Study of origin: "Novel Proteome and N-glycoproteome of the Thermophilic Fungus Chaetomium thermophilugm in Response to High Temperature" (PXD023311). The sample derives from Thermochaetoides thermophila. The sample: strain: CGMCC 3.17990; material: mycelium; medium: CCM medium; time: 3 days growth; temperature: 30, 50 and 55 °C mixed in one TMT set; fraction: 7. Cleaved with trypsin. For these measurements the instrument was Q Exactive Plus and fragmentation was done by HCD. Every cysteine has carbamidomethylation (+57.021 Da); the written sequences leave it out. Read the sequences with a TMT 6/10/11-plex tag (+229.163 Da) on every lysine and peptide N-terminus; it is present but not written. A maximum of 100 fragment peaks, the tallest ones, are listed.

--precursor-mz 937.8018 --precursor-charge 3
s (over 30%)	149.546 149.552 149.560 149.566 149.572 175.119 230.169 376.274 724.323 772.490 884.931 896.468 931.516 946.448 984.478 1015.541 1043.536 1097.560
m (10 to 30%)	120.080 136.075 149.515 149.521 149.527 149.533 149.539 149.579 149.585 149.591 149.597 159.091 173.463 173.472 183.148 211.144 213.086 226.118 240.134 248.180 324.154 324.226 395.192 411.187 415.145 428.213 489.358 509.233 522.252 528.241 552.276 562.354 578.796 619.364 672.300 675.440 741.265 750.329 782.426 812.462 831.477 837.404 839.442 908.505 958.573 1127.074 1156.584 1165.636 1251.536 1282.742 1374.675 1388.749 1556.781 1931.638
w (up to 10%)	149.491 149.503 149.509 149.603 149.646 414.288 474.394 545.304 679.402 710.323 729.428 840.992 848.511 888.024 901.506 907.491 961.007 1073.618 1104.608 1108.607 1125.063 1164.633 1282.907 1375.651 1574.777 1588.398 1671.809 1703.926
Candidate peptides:
  LFEYGGFPPEANYLFLGDYVDR	99%
Elemental formula: C132[13C]4H188N27[15N]O37
Bonds covered: 13 of 21
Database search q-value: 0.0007
Order not fixed by the main ion series: L1-E3, P9-A11, N12-Y13, G17-D18, Y19-D21
Explained peaks: 120.080 -> imm. F; 136.075 -> imm. Y; 175.119 -> y1; 230.169 -> intact tag; 324.154 -> PPE internal; 395.192 -> PPEA internal; 509.233 -> PPEAN internal; 552.276 -> y4; 619.364 -> b3; 672.300 -> PPEANY internal; 724.323 -> y6; 782.426 -> b4; 837.404 -> y7; 839.442 -> b5; 884.931 -> y15^2; 896.468 -> b6; 984.478 -> y8; 1015.541 -> a7; 1043.536 -> b7; 1097.560 -> y9; 1374.675 -> y11; 1671.809 -> y14